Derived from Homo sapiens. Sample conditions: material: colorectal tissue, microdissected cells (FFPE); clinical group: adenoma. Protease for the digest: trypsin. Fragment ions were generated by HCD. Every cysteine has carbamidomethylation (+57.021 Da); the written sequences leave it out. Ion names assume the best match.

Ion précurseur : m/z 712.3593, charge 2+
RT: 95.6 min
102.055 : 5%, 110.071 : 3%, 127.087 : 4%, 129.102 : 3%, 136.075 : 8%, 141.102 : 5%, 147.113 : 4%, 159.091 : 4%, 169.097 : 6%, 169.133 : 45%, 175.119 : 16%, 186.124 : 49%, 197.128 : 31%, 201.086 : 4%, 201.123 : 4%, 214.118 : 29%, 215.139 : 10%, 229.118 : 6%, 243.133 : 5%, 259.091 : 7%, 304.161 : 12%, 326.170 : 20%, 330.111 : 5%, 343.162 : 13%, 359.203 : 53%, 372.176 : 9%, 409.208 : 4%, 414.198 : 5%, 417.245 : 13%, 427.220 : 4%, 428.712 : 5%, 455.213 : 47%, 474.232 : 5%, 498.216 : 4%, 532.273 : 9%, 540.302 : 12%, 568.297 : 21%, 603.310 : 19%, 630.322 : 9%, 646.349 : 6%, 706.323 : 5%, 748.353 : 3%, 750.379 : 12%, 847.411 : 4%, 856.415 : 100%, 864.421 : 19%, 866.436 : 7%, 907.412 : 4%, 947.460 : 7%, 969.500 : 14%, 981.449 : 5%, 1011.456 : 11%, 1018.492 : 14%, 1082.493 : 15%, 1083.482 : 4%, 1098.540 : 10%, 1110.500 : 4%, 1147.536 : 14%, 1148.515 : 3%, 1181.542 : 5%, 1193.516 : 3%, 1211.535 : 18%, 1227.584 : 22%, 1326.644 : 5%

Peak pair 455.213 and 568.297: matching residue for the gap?
Delta = 113.084; match: leucine or isoleucine (L/I) (residue mass 113.084).

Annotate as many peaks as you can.
ion	m/z
y(1) +R	175.119
y(3) +PS	359.203
y(4) +D	474.232
y(6) +GV	630.322
y(8) +PE	856.415
y(8)^2	428.712
y(9) +L	969.500
y(10) +E	1098.540
y(11) +E	1227.584
y(12) +V	1326.644
b(2) +PV	197.128
b(3) +E	326.170
b(4) +E	455.213
b(5) +L	568.297
a(2)	169.133
a(4)	427.220
a(5)	540.302
internal VE-CO	201.123
internal EL-CO	215.139
internal VE	229.118
internal EL	243.133
internal EE	259.091
internal EEL	372.176
internal PEGVD	498.216
imm. E	102.055

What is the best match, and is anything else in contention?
{"PVEELPEGVDPSR": 0.99}